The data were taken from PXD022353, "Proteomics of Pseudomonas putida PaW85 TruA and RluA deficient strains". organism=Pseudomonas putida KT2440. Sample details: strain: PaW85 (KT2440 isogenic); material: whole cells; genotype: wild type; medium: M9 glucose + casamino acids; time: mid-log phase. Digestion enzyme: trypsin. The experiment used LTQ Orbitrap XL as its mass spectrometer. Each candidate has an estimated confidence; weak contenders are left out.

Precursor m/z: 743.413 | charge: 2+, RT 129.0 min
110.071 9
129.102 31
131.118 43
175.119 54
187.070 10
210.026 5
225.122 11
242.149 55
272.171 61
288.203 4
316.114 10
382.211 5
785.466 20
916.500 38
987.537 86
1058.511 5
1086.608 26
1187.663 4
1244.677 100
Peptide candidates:
#1 LQGTVAMQQQLLR	0.99
Mods: none
Molecular formula: C63H112N20O19S
Explained intensity: 70%
Cleavages seen: 8 of 12
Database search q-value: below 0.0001
Source protein: histidine kinase (pfeS-II, Q88MC1)
Precursor neutral mass: 1484.811 Da
Annotated peaks:
110.071 9 ?
129.102 31 ?
131.118 43 ?
175.119 54 y1
187.070 10 ?
210.026 5 ?
225.122 11 b2-NH3
242.149 55 b2
272.171 61 ?
288.203 4 y2
316.114 10 ?
382.211 5 b4-H2O
785.466 20 y6
916.500 38 y7
987.537 86 y8
1058.511 5 ?
1086.608 26 y9
1187.663 4 y10
1244.677 100 y11